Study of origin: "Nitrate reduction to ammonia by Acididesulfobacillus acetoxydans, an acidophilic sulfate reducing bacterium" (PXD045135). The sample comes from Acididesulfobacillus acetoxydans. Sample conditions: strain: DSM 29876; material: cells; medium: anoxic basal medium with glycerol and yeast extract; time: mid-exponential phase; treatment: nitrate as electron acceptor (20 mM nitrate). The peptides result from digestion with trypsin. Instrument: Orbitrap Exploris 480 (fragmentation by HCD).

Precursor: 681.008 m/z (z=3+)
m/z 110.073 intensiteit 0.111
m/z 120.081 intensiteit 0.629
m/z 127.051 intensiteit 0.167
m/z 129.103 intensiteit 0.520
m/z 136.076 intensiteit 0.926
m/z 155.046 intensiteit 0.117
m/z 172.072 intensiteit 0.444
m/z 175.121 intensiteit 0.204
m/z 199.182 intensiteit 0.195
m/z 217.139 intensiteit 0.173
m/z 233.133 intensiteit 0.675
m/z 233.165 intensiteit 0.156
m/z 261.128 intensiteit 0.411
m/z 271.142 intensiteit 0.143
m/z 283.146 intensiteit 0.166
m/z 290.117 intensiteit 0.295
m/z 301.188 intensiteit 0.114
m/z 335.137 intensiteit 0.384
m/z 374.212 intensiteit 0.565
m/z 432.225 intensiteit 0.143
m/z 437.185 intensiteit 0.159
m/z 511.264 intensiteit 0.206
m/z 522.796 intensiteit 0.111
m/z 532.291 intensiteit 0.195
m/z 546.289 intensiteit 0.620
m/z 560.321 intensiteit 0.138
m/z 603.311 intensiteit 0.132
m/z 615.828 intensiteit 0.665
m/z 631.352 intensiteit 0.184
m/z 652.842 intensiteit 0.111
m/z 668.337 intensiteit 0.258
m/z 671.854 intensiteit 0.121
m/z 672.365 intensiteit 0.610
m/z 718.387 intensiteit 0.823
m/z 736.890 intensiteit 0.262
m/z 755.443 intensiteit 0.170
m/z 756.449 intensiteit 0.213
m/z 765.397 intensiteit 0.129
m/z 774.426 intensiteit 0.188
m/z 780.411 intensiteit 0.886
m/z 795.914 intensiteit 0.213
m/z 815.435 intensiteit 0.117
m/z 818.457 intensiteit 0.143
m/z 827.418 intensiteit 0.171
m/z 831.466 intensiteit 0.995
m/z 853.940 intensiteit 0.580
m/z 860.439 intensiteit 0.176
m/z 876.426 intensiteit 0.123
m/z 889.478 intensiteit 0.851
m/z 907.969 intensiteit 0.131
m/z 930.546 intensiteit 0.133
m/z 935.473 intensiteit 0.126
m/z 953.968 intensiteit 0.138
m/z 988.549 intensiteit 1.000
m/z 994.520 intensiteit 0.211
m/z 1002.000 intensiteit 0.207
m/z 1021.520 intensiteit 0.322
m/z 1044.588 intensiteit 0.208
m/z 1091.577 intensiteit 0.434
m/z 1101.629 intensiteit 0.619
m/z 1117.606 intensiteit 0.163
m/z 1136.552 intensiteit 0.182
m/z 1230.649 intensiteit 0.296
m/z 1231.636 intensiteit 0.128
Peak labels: 831.47 = y7+ | 136.08 = imm(Y) | 780.41 = y14++ | 718.39 = y6+ | 615.83 = y11++ | 120.08 = imm(F) | 672.37 = y12++ | 853.94 = y15++ | 172.07 = b2+ | 335.14 = b3+ | 1230.65 = y11+ | 736.89 = y13++ | 1044.59 = y9+ | 175.12 = y1+ | 631.35 = y5+ | 432.23 = y3+ | 560.32 = y4+ | 930.55 = y8+ | 935.47 = y16++ | 155.05 = b2-NH3+ | 522.80 = y9++
Proposed peptides: {"GNYFSELGENVISAKQER": "99%"}
Mods: none; Chemical formula: C88H137N25O31; Bonds covered: 14 of 17; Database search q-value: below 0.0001; Source protein: Dimethylamine corrinoid protein 3 (DEACI_1355, A0A8S0XWG7); Measured neutral mass: 2040.002 Da